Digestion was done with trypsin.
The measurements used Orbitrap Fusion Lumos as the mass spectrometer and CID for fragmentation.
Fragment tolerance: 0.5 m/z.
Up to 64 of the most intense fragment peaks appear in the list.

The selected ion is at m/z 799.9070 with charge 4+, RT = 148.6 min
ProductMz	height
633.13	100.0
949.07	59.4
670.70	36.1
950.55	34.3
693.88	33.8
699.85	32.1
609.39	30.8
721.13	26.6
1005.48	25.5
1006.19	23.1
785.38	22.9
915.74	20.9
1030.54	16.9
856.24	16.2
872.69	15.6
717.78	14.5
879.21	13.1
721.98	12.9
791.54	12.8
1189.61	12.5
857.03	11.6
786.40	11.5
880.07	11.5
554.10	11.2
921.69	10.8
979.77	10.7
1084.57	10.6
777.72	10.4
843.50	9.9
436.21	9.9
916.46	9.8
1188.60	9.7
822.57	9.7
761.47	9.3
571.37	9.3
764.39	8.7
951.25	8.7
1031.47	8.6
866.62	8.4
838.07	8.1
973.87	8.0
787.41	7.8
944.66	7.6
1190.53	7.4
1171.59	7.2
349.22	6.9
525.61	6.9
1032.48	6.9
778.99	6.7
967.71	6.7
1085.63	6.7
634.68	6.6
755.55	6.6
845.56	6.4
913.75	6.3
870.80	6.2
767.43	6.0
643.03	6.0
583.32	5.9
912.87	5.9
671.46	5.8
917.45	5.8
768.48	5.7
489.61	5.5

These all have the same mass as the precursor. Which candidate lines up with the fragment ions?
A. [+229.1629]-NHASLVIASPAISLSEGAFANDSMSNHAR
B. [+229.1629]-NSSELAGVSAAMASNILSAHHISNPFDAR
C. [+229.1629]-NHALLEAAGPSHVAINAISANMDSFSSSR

C; [+229.1629]-NHALLEAAGPSHVAINAISANMDSFSSSR. b and y ions matched in the spectrum: 4 for A, 1 for B and 23 for C.

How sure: 99%
Fragment ions:
349.22,y3
436.21,y4
525.61,b8^2
554.10,b9^2
571.37,b15^3
583.32,y5
609.39,b16^3
633.13,b17^3
670.70,b18^3 or y6
699.85,b19^3
761.47,b5-NH3 or b21^3
764.39,y23^3 or b13^2
767.43,y7-H2O
785.38,y7
786.40,y7 isotope
843.50,b23^3
856.24,b15^2
916.46,y8
917.45,y8 isotope
950.55,b26^3
1005.48,b18^2
1030.54,y9
1031.47,y9 isotope
1084.57,y10-NH3 or b20^2
1171.59,y11-NH3
1188.60,y11